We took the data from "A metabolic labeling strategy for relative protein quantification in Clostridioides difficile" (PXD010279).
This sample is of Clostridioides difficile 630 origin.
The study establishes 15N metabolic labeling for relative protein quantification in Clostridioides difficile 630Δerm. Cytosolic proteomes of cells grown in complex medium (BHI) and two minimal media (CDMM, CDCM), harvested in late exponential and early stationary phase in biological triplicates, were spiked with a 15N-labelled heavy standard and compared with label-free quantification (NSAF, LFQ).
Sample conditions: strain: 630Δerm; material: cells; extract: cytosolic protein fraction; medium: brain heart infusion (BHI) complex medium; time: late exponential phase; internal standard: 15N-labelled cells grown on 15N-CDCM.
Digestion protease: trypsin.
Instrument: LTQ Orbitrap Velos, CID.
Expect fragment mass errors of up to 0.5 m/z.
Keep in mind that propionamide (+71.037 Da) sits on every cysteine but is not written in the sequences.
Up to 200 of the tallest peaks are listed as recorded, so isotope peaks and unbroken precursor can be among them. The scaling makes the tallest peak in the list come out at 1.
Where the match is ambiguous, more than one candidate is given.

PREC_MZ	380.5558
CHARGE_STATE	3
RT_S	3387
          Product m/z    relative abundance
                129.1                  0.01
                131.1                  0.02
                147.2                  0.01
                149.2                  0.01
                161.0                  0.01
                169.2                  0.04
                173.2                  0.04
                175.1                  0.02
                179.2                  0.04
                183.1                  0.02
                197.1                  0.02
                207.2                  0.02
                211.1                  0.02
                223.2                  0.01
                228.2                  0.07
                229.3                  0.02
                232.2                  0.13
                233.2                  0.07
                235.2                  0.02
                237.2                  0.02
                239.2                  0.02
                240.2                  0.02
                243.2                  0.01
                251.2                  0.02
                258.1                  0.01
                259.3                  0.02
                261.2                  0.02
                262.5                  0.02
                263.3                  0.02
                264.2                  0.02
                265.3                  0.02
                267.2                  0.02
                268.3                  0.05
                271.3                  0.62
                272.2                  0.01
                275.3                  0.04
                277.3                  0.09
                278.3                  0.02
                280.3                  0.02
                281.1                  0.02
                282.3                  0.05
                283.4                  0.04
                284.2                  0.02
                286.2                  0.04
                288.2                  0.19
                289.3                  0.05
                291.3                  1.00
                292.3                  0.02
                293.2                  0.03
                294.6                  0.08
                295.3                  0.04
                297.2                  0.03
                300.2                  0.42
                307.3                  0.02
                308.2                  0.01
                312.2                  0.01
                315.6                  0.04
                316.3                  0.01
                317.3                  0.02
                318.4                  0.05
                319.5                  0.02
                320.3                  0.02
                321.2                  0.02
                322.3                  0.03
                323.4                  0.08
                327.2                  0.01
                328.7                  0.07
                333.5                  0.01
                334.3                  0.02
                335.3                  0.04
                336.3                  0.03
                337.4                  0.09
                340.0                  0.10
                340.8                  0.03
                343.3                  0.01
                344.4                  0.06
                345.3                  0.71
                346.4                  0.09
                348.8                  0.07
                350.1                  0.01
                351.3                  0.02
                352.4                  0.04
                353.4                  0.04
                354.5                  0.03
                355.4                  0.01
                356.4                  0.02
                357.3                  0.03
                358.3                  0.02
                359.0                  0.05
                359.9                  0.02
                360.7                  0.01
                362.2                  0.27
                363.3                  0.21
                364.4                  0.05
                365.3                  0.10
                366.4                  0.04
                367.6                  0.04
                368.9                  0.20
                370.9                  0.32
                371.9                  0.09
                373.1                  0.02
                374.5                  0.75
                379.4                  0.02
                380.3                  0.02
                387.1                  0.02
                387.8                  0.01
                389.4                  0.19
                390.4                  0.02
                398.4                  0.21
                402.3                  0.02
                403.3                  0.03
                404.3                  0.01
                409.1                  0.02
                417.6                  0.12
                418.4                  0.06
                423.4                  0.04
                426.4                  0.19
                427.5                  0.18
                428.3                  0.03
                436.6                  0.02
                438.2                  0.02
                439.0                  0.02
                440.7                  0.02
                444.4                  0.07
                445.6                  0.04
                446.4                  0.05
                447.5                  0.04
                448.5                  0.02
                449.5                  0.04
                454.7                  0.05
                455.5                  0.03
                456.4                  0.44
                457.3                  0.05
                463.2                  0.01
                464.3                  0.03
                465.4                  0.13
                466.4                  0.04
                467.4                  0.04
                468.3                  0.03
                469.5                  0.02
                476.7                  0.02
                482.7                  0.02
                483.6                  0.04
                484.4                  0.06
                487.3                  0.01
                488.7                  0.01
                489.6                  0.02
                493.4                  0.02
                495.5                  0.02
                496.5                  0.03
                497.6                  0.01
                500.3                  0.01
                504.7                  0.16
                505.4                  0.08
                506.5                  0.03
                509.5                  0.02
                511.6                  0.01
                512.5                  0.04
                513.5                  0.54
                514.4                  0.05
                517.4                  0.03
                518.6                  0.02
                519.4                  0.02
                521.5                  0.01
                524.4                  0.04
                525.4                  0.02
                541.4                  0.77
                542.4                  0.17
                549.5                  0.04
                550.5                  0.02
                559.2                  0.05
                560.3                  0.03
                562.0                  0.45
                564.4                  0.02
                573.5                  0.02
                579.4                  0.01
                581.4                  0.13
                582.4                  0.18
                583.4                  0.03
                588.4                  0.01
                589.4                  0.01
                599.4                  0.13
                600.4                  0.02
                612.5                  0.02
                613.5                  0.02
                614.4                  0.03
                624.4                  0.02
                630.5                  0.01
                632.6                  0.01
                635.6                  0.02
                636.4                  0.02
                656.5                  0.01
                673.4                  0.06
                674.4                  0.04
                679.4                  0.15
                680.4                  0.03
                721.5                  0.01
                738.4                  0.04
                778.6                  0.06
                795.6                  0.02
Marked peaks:
| m/z | ion |
|---|---|
| 232.2 | y2+ |
| 345.3 | y3+ |
| 444.4 | y4+ |
| 541.4 | y5+ |
| 271.3 | y5++ |
| 484.4 | b4+ |
| 599.4 | b5+ |
| 398.4 | b7++ |
| 426.4 | y4-H2O+ |
| 581.4 | b5-H2O+ |
| 291.3 | b5-H2O++ |
| 389.4 | b7-H2O++ |
| 300.2 | b5++ or y8+++ |
| 542.4 | y5+ isotope |
| 600.4 | b5+ isotope |
Sequence: QNKIDPVIGR, secure, 99%
Calculated monoisotopic mass: 1138.6459 Da
Precursor error: -0.3 ppm
Share of listed intensity explained: 34%
Source protein: Class III stress response-related ATPase, AAA+ superfamily (clpC, Q18CA9)
Residues: 181-190
Neutral mass: 1138.646 Da
Order taken from the database: Q1-I4, G9-R10